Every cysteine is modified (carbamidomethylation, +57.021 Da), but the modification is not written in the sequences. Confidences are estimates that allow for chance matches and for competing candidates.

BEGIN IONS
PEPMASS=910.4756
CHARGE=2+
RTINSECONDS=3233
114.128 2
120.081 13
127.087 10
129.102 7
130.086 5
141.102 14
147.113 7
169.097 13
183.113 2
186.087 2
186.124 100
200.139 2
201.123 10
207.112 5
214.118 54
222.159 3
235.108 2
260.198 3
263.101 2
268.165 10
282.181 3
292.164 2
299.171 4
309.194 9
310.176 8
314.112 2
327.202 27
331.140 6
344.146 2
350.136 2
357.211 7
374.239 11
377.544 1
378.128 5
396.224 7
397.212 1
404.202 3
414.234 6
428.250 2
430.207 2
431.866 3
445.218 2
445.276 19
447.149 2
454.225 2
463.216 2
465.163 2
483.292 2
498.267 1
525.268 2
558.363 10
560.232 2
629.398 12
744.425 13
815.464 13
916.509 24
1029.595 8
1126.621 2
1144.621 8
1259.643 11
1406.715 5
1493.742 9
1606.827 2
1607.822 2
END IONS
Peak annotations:
147.113	y1
260.198	y2
374.239	y3
445.276	y4
558.363	y5
629.398	y6
744.425	y7
815.464	y8
916.509	y9
1029.595	y10
1144.621	y11
1259.643	y12
1406.715	y13
1493.742	y14
1606.827	y15
214.118	b2
327.202	b3
414.234	b4
129.102	y1-H2O
130.086	y1-NH3
357.211	y3-NH3
428.250	y4-NH3
309.194	b3-H2O
310.176	b3-NH3
396.224	b4-H2O
397.212	b4-NH3
186.124	a2
183.113	internal-LS-H2O
186.087	internal-AN
201.123	internal-LS
207.112	internal-SF-CO
235.108	internal-SF
263.101	internal-FD
299.171	internal-LAN
344.146	internal-DDL
350.136	internal-SFD
378.128	internal-FDD
463.216	internal-LSFD
465.163	internal-SFDD
120.081	imm. F
1607.822	y15 M+1
Candidate sequences: {"NVLSFDDLTADALANLK": "confident, 99%"}
Modifications: none; Elemental formula: C80H130N20O28; Error: +0.2 ppm; Cleavages seen: 15 of 16; Protein's organism: Homo sapiens; Neutral mass: 1818.937 Da; Order taken from the database: N1-V2

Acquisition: The sample material stems from Homo sapiens. These are HCD spectra.